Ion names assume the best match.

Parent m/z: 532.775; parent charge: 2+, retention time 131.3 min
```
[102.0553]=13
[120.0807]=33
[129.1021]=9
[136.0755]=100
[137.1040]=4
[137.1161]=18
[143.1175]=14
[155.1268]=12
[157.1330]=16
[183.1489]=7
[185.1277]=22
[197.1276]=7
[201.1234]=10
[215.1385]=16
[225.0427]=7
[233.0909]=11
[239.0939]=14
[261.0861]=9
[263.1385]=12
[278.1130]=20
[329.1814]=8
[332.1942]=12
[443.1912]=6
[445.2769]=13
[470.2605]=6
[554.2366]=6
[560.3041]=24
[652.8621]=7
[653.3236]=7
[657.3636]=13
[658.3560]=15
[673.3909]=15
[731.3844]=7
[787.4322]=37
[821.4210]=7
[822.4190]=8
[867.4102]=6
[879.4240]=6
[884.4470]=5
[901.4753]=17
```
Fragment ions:
| m/z | ion |
|---|---|
| 673.3909 | y_5 |
| 787.4322 | y_6 +N |
| 901.4753 | y_7 +N |
| 278.1130 | b_2 +YN |
| 129.1021 | y_1-H2O |
| 884.4470 | y_7-NH3 |
| 261.0861 | b_2-NH3 |
| 136.0755 | Imm-Y |
Plausible peptides:
- YNNLNWLK (confidence 0.90)
PTMs: none
Molecular formula: C50H73N13O13
Calculated monoisotopic mass: 1063.5451 Da
Bonds covered: 3 of 7
Precursor neutral mass: 1063.535 Da
Order not shown by the fragments: L4-K8

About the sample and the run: Sampled organism(s): Homo sapiens. Fragmentation mode: HCD.